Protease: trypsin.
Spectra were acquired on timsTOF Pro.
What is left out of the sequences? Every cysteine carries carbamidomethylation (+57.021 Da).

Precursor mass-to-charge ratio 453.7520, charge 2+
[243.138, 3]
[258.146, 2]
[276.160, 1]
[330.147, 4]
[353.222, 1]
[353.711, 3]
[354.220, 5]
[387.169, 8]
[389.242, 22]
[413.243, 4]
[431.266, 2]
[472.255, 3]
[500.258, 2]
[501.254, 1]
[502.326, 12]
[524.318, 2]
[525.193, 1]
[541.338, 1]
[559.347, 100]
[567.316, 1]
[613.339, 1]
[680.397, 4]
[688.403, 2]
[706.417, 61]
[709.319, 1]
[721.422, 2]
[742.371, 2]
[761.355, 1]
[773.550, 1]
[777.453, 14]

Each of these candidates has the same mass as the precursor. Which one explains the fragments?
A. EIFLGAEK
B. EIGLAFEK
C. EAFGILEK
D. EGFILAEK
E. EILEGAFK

Answer C: EAFGILEK.

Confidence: 0.99
Peak identities: y2-H2O 258.146, y2 276.160, b3-H2O 330.147, y6(2+) 353.711, b4-H2O 387.169, y3 389.242, internal-GILE 413.243, internal-FGIL 431.266, b5-H2O 500.258, y4 502.326, y5-H2O 541.338, y5 559.347, b6-H2O 613.339, y6-H2O 688.403, y6 706.417, y7 777.453